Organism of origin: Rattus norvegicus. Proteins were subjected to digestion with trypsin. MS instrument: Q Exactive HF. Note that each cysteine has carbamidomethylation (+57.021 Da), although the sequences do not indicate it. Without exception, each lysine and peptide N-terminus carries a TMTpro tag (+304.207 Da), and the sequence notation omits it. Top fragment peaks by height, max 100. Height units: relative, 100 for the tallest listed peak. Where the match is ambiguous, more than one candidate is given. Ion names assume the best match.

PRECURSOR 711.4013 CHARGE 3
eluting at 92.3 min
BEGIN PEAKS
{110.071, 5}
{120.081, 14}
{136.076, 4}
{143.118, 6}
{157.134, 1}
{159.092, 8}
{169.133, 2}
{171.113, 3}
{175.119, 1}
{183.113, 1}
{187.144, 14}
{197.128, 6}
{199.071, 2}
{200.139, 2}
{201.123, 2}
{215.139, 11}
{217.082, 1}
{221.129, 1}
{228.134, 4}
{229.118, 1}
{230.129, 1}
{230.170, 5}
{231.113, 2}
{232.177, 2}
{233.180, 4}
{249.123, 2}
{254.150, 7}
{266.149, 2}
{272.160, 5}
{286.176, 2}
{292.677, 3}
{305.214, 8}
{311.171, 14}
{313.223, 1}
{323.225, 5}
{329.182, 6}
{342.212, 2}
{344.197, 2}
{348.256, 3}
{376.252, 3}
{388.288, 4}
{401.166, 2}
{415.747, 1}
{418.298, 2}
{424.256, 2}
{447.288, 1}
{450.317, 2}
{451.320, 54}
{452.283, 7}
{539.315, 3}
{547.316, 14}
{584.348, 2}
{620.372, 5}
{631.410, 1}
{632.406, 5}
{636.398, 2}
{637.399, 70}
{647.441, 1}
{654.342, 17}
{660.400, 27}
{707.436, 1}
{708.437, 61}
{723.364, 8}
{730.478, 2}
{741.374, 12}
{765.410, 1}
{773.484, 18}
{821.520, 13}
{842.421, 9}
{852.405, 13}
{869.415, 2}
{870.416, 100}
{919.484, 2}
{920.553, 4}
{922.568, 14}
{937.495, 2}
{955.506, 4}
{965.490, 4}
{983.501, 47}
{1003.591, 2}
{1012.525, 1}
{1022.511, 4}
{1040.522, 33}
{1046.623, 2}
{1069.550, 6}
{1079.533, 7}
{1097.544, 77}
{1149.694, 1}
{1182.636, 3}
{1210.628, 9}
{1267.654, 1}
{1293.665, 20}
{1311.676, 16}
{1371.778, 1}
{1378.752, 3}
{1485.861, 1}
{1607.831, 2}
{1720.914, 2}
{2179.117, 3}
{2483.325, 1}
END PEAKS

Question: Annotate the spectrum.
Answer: 451.320 = y1 +K, 637.399 = y2 +W, 708.437 = y3 +A, 821.520 = y4 +I, 922.568 = y5 +T, 1149.694 = y8 +GGI, 452.283 = b1 +F, 539.315 = b2 +S, 654.342 = b3 +D, 741.374 = b4 +S, 870.416 = b5 +E, 983.501 = b6 +I, 1040.522 = b7 +G, 1097.544 = b8 +G, 1210.628 = b9 +I, 1311.676 = b10 +T, 620.372 = y2-NH3, 723.364 = b4-H2O, 852.405 = b5-H2O, 965.490 = b6-H2O, 1022.511 = b7-H2O, 1079.533 = b8-H2O, 1293.665 = b10-H2O, 842.421 = a5, 955.506 = a6, 1012.525 = a7, 1069.550 = a8, 1182.636 = a9, 143.118 = internal-IG-CO, 171.113 = internal-IG, 187.144 = internal-IT-CO, 197.128 = internal-IT-H2O, 199.071 = internal-SE-H2O, 215.139 = internal-IT, 217.082 = internal-SE, 228.134 = internal-IGG, 254.150 = internal-GIT-H2O, 272.160 = internal-GIT, 286.176 = internal-TIA, 329.182 = internal-GGIT, 120.081 = Imm-F, 159.092 = Imm-W, 305.214 = whole tag

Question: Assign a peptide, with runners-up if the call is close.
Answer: FSDSEIGGITIAWK
Certainty: secure

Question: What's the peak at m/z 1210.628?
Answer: At m/z 1210.628: b9, corresponding to the first 9 residues (FSDSEIGGI), charge 1+.

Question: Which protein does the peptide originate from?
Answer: Signal transducer and activator of transcription 5A (Stat5a, Q62771), residues 619 to 632 (shared; other genes: 1).

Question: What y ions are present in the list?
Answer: y1, y2, y3, y4, y5 and y8.

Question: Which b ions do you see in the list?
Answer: b1, b2, b3, b4, b5, b6, b7, b8, b9 and b10.